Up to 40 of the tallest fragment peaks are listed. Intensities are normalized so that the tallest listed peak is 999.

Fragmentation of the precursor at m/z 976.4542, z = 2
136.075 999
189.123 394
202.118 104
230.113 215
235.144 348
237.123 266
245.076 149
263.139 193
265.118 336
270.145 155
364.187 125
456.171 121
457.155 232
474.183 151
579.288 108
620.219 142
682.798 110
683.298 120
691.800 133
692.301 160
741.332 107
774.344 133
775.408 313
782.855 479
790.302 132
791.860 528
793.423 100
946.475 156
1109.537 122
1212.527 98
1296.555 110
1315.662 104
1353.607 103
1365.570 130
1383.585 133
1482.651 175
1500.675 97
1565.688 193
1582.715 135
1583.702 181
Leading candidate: QTDEYGNPVHATSVTYVA, fairly confident, 90%
Modified residues: none | Chemical formula: C85H126N22O31 | Peptide ends: one end was not made by the enzyme
Peak labels: 189.123 y2 | 1315.662 y13 | 230.113 b2 | 474.183 b4 | 1212.527 b11 | 456.171 b4-H2O | 457.155 b4-NH3 | 620.219 b5-NH3 | 790.302 b7-H2O | 1296.555 b12-NH3 | 1383.585 b13-NH3 | 691.800 b13-H2O^2 | 1482.651 b14-NH3 | 741.332 b14-H2O^2 | 1582.715 b15-H2O | 1583.702 b15-NH3 | 791.860 b15-H2O^2 | 202.118 a2 | 235.144 internal-YV-CO | 237.123 internal-TY-CO | 245.076 internal-DE | 263.139 internal-YV | 265.118 internal-TY | 364.187 internal-VTY | 136.075 imm. Y | 692.301 b13-H2O^2 M+1

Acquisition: Recorded for this sample: organism: Glycine max; material: soybean protein isolate; extract: alkaline extraction, acid precipitation, soluble at pH 7.2, ultrafiltration 3 kDa. Digestion: trypsin. MS instrument: Orbitrap Exploris 480 | fragmentation: HCD.